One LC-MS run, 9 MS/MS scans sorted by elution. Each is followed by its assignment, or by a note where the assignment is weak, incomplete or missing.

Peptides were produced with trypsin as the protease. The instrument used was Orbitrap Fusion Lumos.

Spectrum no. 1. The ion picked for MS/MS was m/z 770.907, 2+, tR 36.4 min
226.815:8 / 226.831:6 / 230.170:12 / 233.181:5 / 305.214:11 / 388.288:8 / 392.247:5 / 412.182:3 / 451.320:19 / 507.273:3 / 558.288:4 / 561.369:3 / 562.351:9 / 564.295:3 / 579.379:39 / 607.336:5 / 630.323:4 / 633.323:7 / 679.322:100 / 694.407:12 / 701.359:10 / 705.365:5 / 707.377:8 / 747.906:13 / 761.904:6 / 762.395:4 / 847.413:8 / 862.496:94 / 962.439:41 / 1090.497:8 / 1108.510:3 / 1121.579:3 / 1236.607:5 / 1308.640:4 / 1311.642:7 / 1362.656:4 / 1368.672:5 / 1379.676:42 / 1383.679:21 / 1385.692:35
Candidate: [+304.2071]-SS[+27.9949]GDPADQK[+304.2071]
ID confidence: 0.70
Also possible: [+304.2071]-S[+27.9949]SGDPADQK[+304.2071] 0.20
Precursor neutral mass: 1539.799 Da
Fragment annotation under the best match: 451.320 [y1], 579.379 [y2], 694.407 [y3], 862.496 [y5], 392.247 [b1], 507.273 [b2], 564.295 [b3], 679.322 [b4], 847.413 [b6], 962.439 [b7], 1090.497 [b8], 561.369 [y2-18], 562.351 [y2-17], 761.904 [precursor-18^2], 762.395 [precursor-17^2], 412.182 [PADQ internal], 305.214 [intact tag]

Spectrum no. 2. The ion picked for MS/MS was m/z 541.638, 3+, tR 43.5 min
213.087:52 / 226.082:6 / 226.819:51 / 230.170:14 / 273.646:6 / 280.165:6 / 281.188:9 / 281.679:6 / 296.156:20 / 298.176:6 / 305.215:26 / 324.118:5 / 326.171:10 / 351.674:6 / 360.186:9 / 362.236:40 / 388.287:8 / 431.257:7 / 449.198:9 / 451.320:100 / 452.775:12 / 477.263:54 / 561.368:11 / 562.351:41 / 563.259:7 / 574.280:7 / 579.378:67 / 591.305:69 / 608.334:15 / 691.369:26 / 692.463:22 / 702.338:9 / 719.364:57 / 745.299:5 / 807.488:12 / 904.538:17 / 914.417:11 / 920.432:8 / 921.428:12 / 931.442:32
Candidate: [+304.2071]-GN[+0.9840]NQPDIQK[+304.2071]
ID confidence: 0.98
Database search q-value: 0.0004; Precursor neutral mass: 1621.892 Da; Residues whose order the peaks leave open: none
Fragment annotation: 451.320 [y1], 579.378 [y2], 692.463 [y3], 807.488 [y4], 904.538 [y5], 452.775 [y5^2], 362.236 [b1], 477.263 [b2], 591.305 [b3], 719.364 [b4], 931.442 [b6], 561.368 [y2-18], 562.351 [y2-17], 281.679 [y2-17^2], 574.280 [b3-17], 702.338 [b4-17], 914.417 [b6-17], 691.369 [a4], 213.087 [PD internal], 326.171 [PDI internal], 305.215 [intact tag]

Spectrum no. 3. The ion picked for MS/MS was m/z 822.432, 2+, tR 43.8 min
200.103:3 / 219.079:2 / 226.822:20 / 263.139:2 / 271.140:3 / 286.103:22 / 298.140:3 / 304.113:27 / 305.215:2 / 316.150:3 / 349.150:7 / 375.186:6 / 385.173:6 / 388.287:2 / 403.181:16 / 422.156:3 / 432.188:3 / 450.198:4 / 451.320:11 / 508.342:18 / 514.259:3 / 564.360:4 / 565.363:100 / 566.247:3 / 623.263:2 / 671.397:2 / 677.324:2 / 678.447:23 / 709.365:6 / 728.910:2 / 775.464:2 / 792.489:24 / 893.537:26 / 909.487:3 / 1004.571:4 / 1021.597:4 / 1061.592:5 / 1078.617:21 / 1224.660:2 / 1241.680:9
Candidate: SSEVYGQTNIGGK[+304.2071]
ID confidence: 0.99
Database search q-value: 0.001; Precursor neutral mass: 1642.849 Da; Residues whose order the peaks leave open: S1-E3
Fragment annotation: 451.320 [y1], 508.342 [y2], 565.363 [y3], 678.447 [y4], 792.489 [y5], 893.537 [y6], 1021.597 [y7], 1078.617 [y8], 1241.680 [y9], 304.113 [b3], 403.181 [b4], 566.247 [b5], 623.263 [b6], 775.464 [y5-17], 1004.571 [y7-17], 1061.592 [y8-17], 1224.660 [y9-17], 286.103 [b3-18], 385.173 [b4-18], 375.186 [a4], 263.139 [VY internal], 298.140 [SEV-18 internal], 316.150 [SEV internal], 349.150 [YGQ internal], 450.198 [YGQT internal], 305.215 [intact tag]

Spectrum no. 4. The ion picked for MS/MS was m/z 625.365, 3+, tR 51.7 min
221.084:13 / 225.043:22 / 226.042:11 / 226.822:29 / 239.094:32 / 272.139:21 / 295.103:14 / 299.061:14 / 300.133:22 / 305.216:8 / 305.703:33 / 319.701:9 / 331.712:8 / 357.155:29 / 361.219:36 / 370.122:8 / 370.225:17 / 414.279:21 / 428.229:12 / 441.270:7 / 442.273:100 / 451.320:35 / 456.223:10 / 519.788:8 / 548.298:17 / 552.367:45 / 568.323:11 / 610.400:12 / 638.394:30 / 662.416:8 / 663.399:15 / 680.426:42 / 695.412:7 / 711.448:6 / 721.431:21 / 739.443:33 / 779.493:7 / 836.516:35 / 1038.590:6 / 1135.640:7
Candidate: [+304.2071]-HPVTPW[+15.9949]GVQTK[+304.2071]
ID confidence: 0.75
Also possible: none of these 0.25
Precursor neutral mass: 1873.073 Da
Fragment annotation: 451.320 [y1], 552.367 [y2], 680.426 [y3], 779.493 [y4], 836.516 [y5], 1038.590 [y6], 1135.640 [y7], 568.323 [y7^2], 442.273 [b1], 638.394 [b3], 319.701 [b3^2], 739.443 [b4], 370.225 [b4^2], 519.788 [b6^2], 548.298 [b7^2], 662.416 [y3-18], 663.399 [y3-17], 331.712 [y3-18^2], 721.431 [b4-18], 361.219 [b4-18^2], 414.279 [a1], 610.400 [a3], 711.448 [a4], 272.139 [PW[+15.9949]-28 internal], 300.133 [PW[+15.9949] internal], 357.155 [PW[+15.9949]G internal], 456.223 [PW[+15.9949]GV internal], 305.216 [intact tag]

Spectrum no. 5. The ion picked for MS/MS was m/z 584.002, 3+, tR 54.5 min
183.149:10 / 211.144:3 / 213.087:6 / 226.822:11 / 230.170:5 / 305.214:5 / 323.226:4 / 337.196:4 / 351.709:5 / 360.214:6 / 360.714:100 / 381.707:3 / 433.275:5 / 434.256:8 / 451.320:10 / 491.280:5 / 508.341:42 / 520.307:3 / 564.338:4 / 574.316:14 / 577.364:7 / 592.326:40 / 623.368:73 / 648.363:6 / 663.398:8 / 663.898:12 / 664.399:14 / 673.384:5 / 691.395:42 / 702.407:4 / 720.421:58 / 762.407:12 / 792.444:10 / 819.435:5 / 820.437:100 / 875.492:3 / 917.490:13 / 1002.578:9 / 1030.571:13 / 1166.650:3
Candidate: [+304.2071]-EGTVEPLPN[+0.9840]GK[+304.2071]
ID confidence: 0.90
Precursor neutral mass: 1748.984 Da; Residues whose order the peaks leave open: none
Fragment annotation: 451.320 [y1], 508.341 [y2], 623.368 [y3], 720.421 [y4], 360.714 [y4^2], 434.256 [b1], 491.280 [b2], 592.326 [b3], 691.395 [b4], 820.437 [b5], 917.490 [b6], 1030.571 [b7], 702.407 [y4-18], 574.316 [b3-18], 673.384 [b4-18], 663.398 [a4], 792.444 [a5], 1002.578 [a7], 875.492 [precursor^2], 183.149 [PL-28 internal], 211.144 [PL internal], 213.087 [PN[+0.9840] internal], 305.214 [intact tag]

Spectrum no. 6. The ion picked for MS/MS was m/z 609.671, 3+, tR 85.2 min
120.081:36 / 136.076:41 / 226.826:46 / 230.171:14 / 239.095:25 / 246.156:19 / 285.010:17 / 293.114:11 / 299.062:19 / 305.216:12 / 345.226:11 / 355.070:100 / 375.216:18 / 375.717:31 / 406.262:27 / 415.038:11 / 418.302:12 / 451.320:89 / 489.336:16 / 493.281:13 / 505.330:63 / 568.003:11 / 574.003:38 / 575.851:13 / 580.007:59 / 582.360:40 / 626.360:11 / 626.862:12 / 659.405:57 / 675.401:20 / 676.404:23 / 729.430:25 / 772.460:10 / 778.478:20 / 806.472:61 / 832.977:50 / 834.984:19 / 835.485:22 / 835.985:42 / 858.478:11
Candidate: [+304.2071]-TVPGFYEFMK[+304.2071]
ID confidence: 0.50
Also possible: [+304.2071]-SIPGFYEFMK[+304.2071] 0.50
Precursor neutral mass: 1825.991 Da
Fragment annotation under the best match: 451.320 [y1], 582.360 [y2], 729.430 [y3], 858.478 [y4], 406.262 [b1], 505.330 [b2], 659.405 [b4], 806.472 [b5], 778.478 [a5], 120.081 [immonium F], 136.076 [immonium Y], 305.216 [intact tag]

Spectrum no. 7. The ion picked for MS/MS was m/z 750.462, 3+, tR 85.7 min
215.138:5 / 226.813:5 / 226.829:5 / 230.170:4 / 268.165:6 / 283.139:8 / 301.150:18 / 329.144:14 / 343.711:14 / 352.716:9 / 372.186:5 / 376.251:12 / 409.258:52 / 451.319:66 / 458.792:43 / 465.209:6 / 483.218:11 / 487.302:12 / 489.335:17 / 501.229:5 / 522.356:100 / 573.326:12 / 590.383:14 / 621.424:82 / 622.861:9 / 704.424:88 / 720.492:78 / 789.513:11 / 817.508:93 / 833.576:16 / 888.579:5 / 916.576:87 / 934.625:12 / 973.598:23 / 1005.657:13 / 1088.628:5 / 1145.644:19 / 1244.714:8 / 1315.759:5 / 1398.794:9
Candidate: [+304.2071]-ALTNLVGN[+0.9840]GVATIVVAK[+304.2071]
ID confidence: 0.99
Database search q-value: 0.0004; Precursor neutral mass: 2248.364 Da; Residues whose order the peaks leave open: none
Fragment annotation: 451.319 [y1], 522.356 [y2], 621.424 [y3], 720.492 [y4], 833.576 [y5], 934.625 [y6], 1005.657 [y7], 376.251 [b1], 489.335 [b2], 590.383 [b3], 704.424 [b4], 817.508 [b5], 916.576 [b6], 973.598 [b7], 1088.628 [b8], 1145.644 [b9], 1244.714 [b10], 1315.759 [b11], 1398.794 [b12-18], 789.513 [a5], 888.579 [a6], 215.138 [LT internal], 329.144 [VGN[+0.9840]G internal]

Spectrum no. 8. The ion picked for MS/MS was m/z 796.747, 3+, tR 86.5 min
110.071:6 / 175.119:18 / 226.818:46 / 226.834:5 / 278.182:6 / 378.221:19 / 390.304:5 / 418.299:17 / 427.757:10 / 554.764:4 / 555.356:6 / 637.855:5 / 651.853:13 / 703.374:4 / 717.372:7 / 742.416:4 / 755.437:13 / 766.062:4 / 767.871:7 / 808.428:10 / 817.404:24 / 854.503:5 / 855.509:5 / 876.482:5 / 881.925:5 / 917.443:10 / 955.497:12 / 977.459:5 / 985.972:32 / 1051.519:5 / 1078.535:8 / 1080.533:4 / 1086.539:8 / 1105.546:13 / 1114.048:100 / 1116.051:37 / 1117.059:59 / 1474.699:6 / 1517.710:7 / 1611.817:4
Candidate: [+304.2071]-IHAEVPLSEMFGYATQLR and a sodium ion in place of a proton (+21.982 Da), position not fixed by the fragments
ID confidence: 0.90
Precursor neutral mass: 2387.219 Da
Fragment annotation: 175.119 [y1], 808.428 [y7], 955.497 [y8], 1086.539 [y9], 767.871 [y13^2], 817.404 [y14^2], 881.925 [y15^2], 917.443 [y16^2], 985.972 [y17^2], 418.299 [b1], 555.356 [b2], 278.182 [b2^2], 755.437 [b4], 378.221 [b4^2], 854.503 [b5], 427.757 [b5^2], 651.853 [b9^2], 717.372 [b10^2], 1517.710 [y13-17], 977.459 [y17-17^2], 390.304 [a1], 110.071 [immonium H], 855.509 [b5 isotope]

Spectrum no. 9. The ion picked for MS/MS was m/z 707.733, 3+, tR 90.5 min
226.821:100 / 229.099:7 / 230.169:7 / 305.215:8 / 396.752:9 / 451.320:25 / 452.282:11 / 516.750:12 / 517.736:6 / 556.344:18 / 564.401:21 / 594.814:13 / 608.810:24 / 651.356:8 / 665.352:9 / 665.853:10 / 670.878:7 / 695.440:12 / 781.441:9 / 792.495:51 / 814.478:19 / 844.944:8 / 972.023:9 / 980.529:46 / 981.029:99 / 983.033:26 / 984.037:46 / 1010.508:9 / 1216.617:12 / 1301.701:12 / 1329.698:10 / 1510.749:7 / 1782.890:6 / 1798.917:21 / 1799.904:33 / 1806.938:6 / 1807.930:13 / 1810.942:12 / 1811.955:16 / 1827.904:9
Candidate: unknown
Precursor neutral mass: 2120.177 Da